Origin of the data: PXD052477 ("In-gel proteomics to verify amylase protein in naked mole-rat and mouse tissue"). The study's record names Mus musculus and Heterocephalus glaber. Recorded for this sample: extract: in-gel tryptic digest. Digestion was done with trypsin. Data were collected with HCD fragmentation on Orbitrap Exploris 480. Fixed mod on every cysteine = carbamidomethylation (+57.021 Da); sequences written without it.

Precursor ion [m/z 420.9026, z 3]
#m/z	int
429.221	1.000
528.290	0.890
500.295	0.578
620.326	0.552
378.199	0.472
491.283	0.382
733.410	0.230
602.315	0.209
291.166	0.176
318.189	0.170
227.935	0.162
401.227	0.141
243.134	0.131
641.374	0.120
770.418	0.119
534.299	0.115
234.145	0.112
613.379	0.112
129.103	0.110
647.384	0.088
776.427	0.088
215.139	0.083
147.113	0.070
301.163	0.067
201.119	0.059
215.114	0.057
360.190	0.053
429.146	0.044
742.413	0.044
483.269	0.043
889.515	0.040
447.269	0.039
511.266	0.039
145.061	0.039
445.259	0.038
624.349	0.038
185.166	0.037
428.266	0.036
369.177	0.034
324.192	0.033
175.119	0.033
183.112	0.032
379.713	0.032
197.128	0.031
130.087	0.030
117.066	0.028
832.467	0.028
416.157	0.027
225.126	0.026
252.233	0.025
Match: RSGQVLEISGSK
Certainty: high, 99%
Lower-ranked matches: none
Chemical formula: C52H93N17O19
Theoretical neutral mass: 1259.6834 Da
Precursor mass error: +2.1 ppm
Cleavages seen: 9 of 11
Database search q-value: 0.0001
Measured neutral mass: 1259.686 Da
Residues the ladder does not order: R1-G3
Annotation:
b4	429.221
b5	528.290
a5	500.295
y6	620.326
y4	378.199
y5	491.283
y7	733.410
y6-H2O	602.315
y3	291.166
a4	401.227
int(LE)	243.134
b6	641.374
b7	770.418
y2	234.145
a6	613.379
y1-H2O	129.103
int(LE-CO)	215.139
y1	147.113
b3	301.163
b4(2+)	215.114
y4-H2O	360.190
b5-NH3	511.266
int(SG)	145.061
b6-NH3	624.349
y1-NH3	130.087
int(SG-CO)	117.066